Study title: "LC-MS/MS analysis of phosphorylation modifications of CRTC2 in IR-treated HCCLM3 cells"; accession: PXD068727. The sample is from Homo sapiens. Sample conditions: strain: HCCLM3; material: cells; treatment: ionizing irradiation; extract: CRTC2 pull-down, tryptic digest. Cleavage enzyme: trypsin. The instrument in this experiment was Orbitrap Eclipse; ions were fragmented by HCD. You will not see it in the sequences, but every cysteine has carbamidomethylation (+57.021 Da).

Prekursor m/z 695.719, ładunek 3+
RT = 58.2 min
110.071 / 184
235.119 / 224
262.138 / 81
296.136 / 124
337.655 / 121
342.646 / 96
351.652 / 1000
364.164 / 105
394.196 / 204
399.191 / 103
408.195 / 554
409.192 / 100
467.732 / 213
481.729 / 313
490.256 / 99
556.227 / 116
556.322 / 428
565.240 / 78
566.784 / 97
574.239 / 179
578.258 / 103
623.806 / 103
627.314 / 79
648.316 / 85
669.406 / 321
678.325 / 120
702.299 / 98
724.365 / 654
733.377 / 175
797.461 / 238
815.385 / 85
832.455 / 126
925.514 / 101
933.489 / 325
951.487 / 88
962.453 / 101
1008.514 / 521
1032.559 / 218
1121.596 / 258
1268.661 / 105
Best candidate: RQTAVLQQQVTVNTEELK (90%)
Chemical formula: C88H153N27O31 | Calculated mass: 2084.1226 Da | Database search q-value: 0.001 | Source protein: Keratin, type I cytoskeletal 20 (KRT20, P35900) | Location: 263-280 | Protein's organism: Homo sapiens | Cleavage: one end was not made by the enzyme
Fragment matches:
ion	m/z
b5	556.322
b6	669.406
y6	733.377
b7	797.461
y7	832.455
b8	925.514
y8	933.489
y9	1032.559